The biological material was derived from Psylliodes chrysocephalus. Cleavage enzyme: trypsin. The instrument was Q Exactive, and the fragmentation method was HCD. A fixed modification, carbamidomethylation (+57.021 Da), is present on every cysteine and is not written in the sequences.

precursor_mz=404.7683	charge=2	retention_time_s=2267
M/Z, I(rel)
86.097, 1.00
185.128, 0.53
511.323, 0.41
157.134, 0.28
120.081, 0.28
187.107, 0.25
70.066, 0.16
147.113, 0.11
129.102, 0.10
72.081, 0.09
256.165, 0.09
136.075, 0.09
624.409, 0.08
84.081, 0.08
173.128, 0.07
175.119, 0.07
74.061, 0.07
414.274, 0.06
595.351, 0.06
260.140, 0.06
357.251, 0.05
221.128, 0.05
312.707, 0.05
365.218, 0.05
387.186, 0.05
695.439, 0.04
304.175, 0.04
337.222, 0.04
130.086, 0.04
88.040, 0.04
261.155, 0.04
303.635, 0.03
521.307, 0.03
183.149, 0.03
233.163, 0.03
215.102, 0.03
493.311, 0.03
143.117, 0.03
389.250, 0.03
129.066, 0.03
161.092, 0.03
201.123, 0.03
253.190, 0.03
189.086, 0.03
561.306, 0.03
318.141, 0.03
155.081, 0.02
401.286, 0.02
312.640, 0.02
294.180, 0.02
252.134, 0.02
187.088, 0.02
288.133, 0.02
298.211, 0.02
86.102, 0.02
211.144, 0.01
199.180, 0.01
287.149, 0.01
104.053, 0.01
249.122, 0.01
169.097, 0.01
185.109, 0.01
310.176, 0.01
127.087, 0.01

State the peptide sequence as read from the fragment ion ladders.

The 2+ precursor at m/z 404.7683 corresponds to a neutral mass of 807.522 Da.

y ions, from the C-terminus, starting at water plus a proton (19.018):
y1 147.113: +128.095 = K
y3 357.251: +210.138 = a gap (could be L/I + P, in either order)
y4 414.274: +57.023 = G
y5 511.323: +97.049 = P
y6 624.409: +113.086 = L/I
y7 695.439: +71.030 = A
Delta (MH+ - last y): 113.09 = L/I

b ladder as read from the N-terminus, with a proton (1.007) as the base:
b2 185.128: +184.121 = a gap (could be A + L/I, in either order)
b3 298.211: +113.083 = L/I

That gives LALPG[210.138 Da]K; these steps do not settle the rest. L is written for L/I.

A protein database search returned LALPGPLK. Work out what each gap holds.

PL weighs 210.137, for the gap of 210.138.
Whole peptide: calculated 807.522 Da, measured 807.522.

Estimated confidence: 99%
Peak annotations: 86.10 imm. L/I, 185.13 b2, 511.32 y5, 157.13 a2, 70.07 imm. P, 147.11 y1, 129.10 y1-H2O, 256.17 y5++, 624.41 y6, 84.08 imm. K-NH3, 414.27 y4, 357.25 y3, 312.71 y6++, 365.22 int(LPGP), 695.44 y7, 130.09 y1-NH3, 183.15 int(LP-CO), 155.08 int(PG), 252.13 int(PGP), 298.21 b3, 211.14 int(LP), 127.09 int(PG-CO)